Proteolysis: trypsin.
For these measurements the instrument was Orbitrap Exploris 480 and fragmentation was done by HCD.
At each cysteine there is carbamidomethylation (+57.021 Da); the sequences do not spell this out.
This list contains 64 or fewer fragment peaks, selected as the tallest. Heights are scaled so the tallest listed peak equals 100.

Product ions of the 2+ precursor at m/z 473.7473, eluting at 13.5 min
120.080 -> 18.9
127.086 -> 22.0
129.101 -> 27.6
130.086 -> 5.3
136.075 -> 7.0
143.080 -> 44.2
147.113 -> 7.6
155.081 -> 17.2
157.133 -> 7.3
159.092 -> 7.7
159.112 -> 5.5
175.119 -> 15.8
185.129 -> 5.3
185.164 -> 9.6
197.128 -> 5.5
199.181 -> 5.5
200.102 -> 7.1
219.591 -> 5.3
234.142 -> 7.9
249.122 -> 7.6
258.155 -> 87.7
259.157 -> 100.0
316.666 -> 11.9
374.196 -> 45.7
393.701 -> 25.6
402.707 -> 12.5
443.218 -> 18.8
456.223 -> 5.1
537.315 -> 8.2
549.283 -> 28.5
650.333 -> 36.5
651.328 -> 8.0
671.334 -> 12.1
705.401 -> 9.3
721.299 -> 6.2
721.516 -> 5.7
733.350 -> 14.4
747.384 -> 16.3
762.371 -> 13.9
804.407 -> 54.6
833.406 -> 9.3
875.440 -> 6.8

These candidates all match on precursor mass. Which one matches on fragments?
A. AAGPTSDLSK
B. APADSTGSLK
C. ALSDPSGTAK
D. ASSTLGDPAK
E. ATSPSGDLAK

Choice A (AAGPTSDLSK). Matched b and y ions stand at 11 for A, 2 for B, 4 for C, 2 for D and 2 for E.

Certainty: 0.99
Ions assigned: y1 at 147.113, y2 at 234.142, y5 at 549.283, y6 at 650.333, y7 at 747.384, y7²⁺ at 374.196, y8 at 804.407, y8²⁺ at 402.707, y9 at 875.440, b2 at 143.080, b3 at 200.102, y1-H2O at 129.101, y1-NH3 at 130.086, y6-H2O²⁺ at 316.666, y8-H2O²⁺ at 393.701